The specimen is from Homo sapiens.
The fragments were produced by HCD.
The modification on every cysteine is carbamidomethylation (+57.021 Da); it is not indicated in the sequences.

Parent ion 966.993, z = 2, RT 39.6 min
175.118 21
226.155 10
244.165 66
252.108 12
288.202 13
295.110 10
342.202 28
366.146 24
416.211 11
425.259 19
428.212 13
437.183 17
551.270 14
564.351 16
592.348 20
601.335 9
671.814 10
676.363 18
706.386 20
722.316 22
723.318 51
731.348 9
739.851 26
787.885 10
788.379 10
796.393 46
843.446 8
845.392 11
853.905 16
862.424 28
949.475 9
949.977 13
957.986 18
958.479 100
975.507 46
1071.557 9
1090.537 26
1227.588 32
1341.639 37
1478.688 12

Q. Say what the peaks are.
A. {"175.118": "y1", "288.202": "y2", "425.259": "y3", "676.363": "y5", "862.424": "y7", "975.507": "y8", "1090.537": "y9", "1227.588": "y10", "1341.639": "y11", "1478.688": "y12", "739.851": "y12++", "796.393": "y13++", "853.905": "y14++", "342.202": "b3", "592.348": "b5", "706.386": "b6", "843.446": "b7", "958.479": "b8", "1071.557": "b9", "788.379": "y6-NH3", "845.392": "y7-NH3", "787.885": "y13-NH3++", "564.351": "a5", "957.986": "prec-H2O++", "252.108": "internal HN"}

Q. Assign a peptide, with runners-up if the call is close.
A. LIDLHNHDLGENHHLR [firm, 99%]

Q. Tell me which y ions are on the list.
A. y1, y2, y3, y5, y7, y8, y9, y10, y11, y12, y13 and y14.